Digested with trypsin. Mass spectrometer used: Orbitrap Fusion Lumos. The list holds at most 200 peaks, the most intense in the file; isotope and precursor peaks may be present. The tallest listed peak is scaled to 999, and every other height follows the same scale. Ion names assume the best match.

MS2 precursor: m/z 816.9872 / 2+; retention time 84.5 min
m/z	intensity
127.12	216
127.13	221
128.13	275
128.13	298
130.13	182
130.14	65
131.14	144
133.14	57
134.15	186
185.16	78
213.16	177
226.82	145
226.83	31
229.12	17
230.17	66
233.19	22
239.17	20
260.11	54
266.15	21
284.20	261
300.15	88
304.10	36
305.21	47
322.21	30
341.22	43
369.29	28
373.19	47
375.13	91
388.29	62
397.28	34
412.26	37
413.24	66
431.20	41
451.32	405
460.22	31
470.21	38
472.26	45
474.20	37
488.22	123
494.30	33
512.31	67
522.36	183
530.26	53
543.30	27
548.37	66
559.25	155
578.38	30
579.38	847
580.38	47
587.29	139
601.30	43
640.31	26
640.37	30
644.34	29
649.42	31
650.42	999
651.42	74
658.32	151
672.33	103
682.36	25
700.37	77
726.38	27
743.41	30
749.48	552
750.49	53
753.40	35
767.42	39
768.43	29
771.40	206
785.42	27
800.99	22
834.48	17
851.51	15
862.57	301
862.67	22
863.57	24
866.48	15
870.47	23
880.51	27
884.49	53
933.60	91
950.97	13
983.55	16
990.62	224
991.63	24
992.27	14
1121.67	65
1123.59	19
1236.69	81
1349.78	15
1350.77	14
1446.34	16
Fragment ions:
451.32 → y1
522.36 → y2
579.38 → y3
650.42 → y4
749.48 → y5
862.57 → y6
933.60 → y7
990.62 → y8
1121.67 → y9
1236.69 → y10
1349.78 → y11
213.16 → b2
284.20 → b3
397.28 → b4
512.31 → b5
700.37 → b7
771.40 → b8
884.49 → b9
983.55 → b10
494.30 → b5-H2O
682.36 → b7-H2O
753.40 → b8-H2O
866.48 → b9-H2O
185.16 → a2
369.29 → a4
743.41 → a8
229.12 → LD internal
260.11 → MGA internal
300.15 → ALD internal
304.10 → DMG internal
341.22 → GALV internal
373.19 → MGAL internal
375.13 → DMGA internal
413.24 → LALD internal
431.20 → ALDM internal
305.21 → cleaved tag
127.12 → reporter
127.13 → reporter
128.13 → reporter
128.13 → reporter
130.13 → reporter
130.14 → reporter
131.14 → reporter
133.14 → reporter
134.15 → reporter
580.38 → y3 M+1
651.42 → y4 M+1
750.49 → y5 M+1
863.57 → y6 M+1
991.63 → y8 M+1
1350.77 → y11 M+1
Match: VLALDMGALVAGAK(tmtpro)
Probability correct: 99%
Lower-ranked matches: n/a
Monoisotopic mass: 1631.9605 Da
Cleavages seen: 12 of 13
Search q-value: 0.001
Measured neutral mass: 1631.960 Da